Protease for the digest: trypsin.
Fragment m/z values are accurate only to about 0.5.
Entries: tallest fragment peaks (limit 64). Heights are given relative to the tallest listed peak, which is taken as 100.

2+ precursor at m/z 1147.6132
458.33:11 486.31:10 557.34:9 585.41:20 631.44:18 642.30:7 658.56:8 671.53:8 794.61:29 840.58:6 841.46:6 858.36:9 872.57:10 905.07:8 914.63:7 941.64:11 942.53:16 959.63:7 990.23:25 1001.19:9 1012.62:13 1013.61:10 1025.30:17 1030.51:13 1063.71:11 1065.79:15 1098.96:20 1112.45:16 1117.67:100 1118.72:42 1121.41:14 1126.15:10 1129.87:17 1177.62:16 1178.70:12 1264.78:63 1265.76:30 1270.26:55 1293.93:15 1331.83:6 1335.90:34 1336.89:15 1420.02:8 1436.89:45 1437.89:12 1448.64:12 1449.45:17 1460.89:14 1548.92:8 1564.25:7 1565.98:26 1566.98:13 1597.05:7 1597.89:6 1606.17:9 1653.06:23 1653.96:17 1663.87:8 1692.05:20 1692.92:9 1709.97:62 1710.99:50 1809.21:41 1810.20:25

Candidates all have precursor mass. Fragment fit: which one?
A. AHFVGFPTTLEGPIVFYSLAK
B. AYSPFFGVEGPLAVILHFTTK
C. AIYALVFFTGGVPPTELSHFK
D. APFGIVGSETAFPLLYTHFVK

D, APFGIVGSETAFPLLYTHFVK. b and y ions matched: 4 for A, 5 for B, 5 for C and 23 for D.

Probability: 99%
Fragment matches: a5 (458.33), b5 (486.31), a6 (557.34), b6 (585.41), y5 (631.44), b7 (642.30), y6 (794.61), b9-H2O (840.58), b9-NH3 (841.46), b9 (858.36), y16 2+ (905.07), b10-H2O (941.64), b10 (959.63), y18 2+ (990.23), b11-H2O (1012.62), b11-H2O iso1 (1013.61), b19 2+ (1025.30), b11 (1030.51), y19 2+ (1063.71), y20 2+ (1112.45), y9 (1117.67), y9 iso1 (1118.72), b12 (1177.62), b12 iso1 (1178.70), y10 (1264.78), y10 iso1 (1265.76), y11 (1335.90), y11 iso1 (1336.89), y12-NH3 (1420.02), y12 (1436.89), y12 iso1 (1437.89), y13-NH3 (1548.92), y13 (1565.98), y13 iso1 (1566.98), y14 (1653.06), y14 iso1 (1653.96), b16 (1663.87), y15-H2O (1692.05), y15-H2O iso1 (1692.92), y15 (1709.97), y15 iso1 (1710.99), y16 (1809.21), y16 iso1 (1810.20)